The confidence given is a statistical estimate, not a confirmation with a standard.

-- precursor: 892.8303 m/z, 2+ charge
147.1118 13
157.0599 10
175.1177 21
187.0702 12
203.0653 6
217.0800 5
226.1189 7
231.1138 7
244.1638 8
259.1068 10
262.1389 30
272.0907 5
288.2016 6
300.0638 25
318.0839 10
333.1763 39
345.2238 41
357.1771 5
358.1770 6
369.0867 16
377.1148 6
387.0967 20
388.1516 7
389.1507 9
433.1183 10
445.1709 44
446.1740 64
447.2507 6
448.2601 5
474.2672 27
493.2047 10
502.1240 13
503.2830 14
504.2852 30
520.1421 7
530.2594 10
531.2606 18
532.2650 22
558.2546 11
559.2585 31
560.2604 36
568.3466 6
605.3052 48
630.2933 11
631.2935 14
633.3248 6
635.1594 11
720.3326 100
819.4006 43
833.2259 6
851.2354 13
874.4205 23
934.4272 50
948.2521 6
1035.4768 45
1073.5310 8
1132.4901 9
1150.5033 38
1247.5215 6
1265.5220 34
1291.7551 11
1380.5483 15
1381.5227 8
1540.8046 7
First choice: C(pyrocam)SSSDDDTDVDMEGLR (0.70); or none of these (0.30)
Measured neutral mass: 1783.646 Da
Ion assignments: {"175.1177": "y1", "288.2016": "y2", "345.2238": "y3", "474.2672": "y4", "605.3052": "y5", "720.3326": "y6", "819.4006": "y7", "934.4272": "y8", "1035.4768": "y9", "1150.5033": "y10", "1265.5220": "y11", "1380.5483": "y12", "635.1594": "b6", "851.2354": "b8", "1132.4901": "y10-H2O", "1247.5215": "y11-H2O", "300.0638": "b3-H2O", "387.0967": "b4-H2O", "502.1240": "b5-H2O", "833.2259": "b8-H2O", "948.2521": "b9-H2O", "187.0702": "internal EG", "203.0653": "internal SD", "217.0800": "internal DT", "433.1183": "internal SDDD"}

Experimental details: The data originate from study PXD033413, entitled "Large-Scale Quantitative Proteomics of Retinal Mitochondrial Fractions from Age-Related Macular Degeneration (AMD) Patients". Species: Homo sapiens. Sample details: material: retinal pigment epithelium, organelle-enriched fraction; clinical group: no AMD (Minnesota Grading System stage 1). Peptides were produced with trypsin as the protease. The mass spectrometer used for acquisition was Orbitrap Fusion Lumos.